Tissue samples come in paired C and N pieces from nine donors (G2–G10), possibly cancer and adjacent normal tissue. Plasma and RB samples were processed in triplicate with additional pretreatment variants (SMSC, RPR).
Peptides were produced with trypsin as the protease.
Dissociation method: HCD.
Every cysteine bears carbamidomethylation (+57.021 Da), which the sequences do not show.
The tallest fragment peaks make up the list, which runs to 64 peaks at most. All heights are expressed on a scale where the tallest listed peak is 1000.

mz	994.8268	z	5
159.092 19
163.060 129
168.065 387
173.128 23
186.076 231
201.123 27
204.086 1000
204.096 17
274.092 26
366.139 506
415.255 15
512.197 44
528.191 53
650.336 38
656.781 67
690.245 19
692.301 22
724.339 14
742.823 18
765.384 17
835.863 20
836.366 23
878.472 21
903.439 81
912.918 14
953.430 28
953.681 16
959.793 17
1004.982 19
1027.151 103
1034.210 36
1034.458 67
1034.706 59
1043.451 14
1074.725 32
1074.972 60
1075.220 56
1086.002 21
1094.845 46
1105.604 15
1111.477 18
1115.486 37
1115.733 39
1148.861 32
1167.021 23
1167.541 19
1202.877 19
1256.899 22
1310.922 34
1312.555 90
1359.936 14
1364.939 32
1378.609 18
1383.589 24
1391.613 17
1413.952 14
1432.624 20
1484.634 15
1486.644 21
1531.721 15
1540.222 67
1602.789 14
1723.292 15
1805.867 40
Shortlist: {"AEIHGGSLIN[Glycan:HexNAc4Hex7Fuc1]LTWTAPGDDYDHGTAHK isolated at M+1": 0.90}
Calculated mass: 4968.0977 Da
Measured neutral mass: 4969.098 Da (M+1 peak)
What each peak is:
HexNAc oxonium: 204.086
HexHexNAc oxonium: 366.139
HexNAc-2H2O oxonium: 168.065
HexNAc-H2O oxonium: 186.076
Y1+++: 1027.151
y12: 1312.555
y12++: 656.781
Y1++: 1540.222
Hex2HexNAc oxonium: 528.191
Y2+++: 1094.845
HexHexNAcFuc oxonium: 512.197
y6: 650.336
Y3+++: 1148.861
SL internal: 201.123
y13: 1383.589
y15++ 13C: 836.366
SL-CO internal: 173.128
Y5+++: 1256.899
y13++: 692.301
b9: 878.472
y15++: 835.863
Y4+++: 1202.877
immonium W: 159.092
y14++: 742.823
b8: 765.384
y14: 1484.634
b11: 1105.604
y9: 1043.451